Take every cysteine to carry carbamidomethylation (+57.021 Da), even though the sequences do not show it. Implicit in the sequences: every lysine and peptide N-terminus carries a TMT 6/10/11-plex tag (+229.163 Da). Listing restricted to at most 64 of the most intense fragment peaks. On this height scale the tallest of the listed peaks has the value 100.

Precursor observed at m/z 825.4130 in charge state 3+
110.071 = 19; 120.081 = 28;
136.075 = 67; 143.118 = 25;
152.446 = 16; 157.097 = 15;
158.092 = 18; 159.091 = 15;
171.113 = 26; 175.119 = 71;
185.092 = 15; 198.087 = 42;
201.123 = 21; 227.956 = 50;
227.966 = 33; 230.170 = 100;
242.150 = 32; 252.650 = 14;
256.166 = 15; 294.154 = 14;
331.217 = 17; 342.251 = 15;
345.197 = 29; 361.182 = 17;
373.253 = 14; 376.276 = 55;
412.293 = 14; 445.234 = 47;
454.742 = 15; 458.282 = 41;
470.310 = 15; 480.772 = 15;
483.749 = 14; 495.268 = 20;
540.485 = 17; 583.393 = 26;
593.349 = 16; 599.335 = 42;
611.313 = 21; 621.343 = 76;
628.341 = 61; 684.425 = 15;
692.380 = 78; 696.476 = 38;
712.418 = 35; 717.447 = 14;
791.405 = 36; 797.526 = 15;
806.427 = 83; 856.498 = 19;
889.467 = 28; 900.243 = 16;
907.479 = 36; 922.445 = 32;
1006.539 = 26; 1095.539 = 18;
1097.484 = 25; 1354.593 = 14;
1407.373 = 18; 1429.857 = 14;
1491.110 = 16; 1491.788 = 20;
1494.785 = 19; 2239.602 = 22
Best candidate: DLYANIVMSGGTTMYPGIADR
Assignment confidence: secure, 99%
Mods: only the fixed ones | Monoisotopic mass: 2473.2184 Da | Mass error: -0.5 ppm | Backbone bonds with an ion: 10 of 20 | Precursor neutral mass: 2473.217 Da | Order not fixed by the main ion series: I6-T13, P16-I18, A19-D20
Peak assignments:
mz,ion
136.075,immonium Y
158.092,y1-NH3+
175.119,y1+
230.170,cleaved tag
242.150,int(GIA)
345.197,b1+
361.182,y3+
458.282,b2+
593.349,a3+
611.313,y6-NH3+
621.343,b3+
628.341,y6+
692.380,b4+
791.405,y7+
806.427,b5+
922.445,y8+

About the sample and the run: The sample is from Drosophila melanogaster. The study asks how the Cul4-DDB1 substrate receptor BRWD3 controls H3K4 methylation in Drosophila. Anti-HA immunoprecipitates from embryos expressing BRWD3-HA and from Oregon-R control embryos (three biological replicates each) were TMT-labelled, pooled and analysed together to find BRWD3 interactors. Experimental condition: material: embryos; time: 18-24 h after egg laying; extract: anti-HA immunoprecipitation; mixed conditions: BRWD3-HA IP and Oregon-R control IP, 3 replicates each. Digestion enzyme: trypsin. Acquired on Orbitrap Fusion with HCD.